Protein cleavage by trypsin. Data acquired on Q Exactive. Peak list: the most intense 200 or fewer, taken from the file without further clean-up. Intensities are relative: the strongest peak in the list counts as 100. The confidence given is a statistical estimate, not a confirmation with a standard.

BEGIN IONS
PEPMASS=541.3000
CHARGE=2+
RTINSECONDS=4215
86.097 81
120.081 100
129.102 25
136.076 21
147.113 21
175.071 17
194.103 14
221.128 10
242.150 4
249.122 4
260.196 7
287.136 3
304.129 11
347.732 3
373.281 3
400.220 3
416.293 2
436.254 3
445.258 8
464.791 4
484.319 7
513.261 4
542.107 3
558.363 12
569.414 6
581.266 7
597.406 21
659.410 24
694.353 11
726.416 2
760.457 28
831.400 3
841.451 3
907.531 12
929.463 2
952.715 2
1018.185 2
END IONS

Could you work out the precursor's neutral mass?
Result 1080.585 Da; calc: (m/z − 1.00728) × 2.

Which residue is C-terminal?
Lysine, K.

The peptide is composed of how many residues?
10 residues long.

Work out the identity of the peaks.
y1 +K	147.113
y2 +L	260.196
y3 +L	373.281
y5 +GQ	558.363
y6 +T	659.410
y7 +T	760.457
y8 +F	907.531
b2 +SS	175.071
b6	581.266
y1-H2O	129.102
y4-NH3	484.319
y8-H2O(2+)	445.258
b3-H2O	304.129
internal-FT-CO	221.128
internal-QL	242.150
internal-FT	249.122
internal-TGQ	287.136
internal-TGQL	400.220
immonium L/I	86.097
immonium F	120.081

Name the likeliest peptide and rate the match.
SSFTTGQLLK, firm, 99%

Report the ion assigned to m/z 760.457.
That's y7 at m/z 760.457, in other words the last 7 residues (TTGQLLK), charge 1+.

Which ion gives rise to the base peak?
What appears at m/z 120.081 is immonium F, namely the immonium ion of phenylalanine.

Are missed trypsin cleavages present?
Count: 0.